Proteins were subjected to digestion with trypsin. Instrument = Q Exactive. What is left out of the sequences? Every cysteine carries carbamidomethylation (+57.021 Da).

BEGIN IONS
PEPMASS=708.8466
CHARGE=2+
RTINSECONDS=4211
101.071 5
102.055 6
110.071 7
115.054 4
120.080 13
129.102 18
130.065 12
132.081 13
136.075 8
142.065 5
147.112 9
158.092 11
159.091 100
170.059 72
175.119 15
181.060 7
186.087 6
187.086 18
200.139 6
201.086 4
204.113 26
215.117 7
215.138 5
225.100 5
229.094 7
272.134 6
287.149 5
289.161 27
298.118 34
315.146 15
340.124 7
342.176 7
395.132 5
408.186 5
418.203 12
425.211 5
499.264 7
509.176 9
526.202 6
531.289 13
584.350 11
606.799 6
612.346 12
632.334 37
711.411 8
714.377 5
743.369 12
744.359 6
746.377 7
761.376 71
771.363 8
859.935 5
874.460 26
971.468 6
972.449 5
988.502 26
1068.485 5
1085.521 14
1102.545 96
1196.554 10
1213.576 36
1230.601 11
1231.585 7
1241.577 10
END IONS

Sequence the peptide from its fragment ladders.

Precursor record: m/z 708.8466 | charge 2+ | neutral mass 1415.679 Da.

y series, reading in from the C-terminus, initial value water plus a proton (19.018):
y1 175.119: +156.101 = R
y2 289.161: +114.042 = N
y3 418.203: +129.042 = E
y4 531.289: +113.086 = L/I
y5 632.334: +101.045 = T
y6 761.376: +129.042 = E
y7 874.460: +113.084 = L/I
y8 988.502: +114.042 = N
y9 1102.545: +114.043 = N
y10 1230.601: +128.056 = Q
Last y ion to MH+: 186.08 = W

The peptide that matches is WQNNIETLENR, with a calculated mass of 1415.679 Da. Telling L from I takes more than these masses.

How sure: 0.99
What each peak is: 101.07 imm. Q; 102.06 imm. E; 158.09 y1-NH3; 159.09 imm. W; 175.12 y1; 215.14 TL internal; 229.09 NN internal; 272.13 y2-NH3; 287.15 a2; 289.16 y2; 298.12 b2-NH3; 315.15 b2; 342.18 NNI internal; 418.20 y3; 526.20 b4-NH3; 531.29 y4; 606.80 y10-H2O²⁺; 632.33 y5; 743.37 y6-H2O; 761.38 y6; 874.46 y7; 971.47 y8-NH3; 988.50 y8; 1085.52 y9-NH3; 1102.55 y9; 1213.58 y10-NH3; 1230.60 y10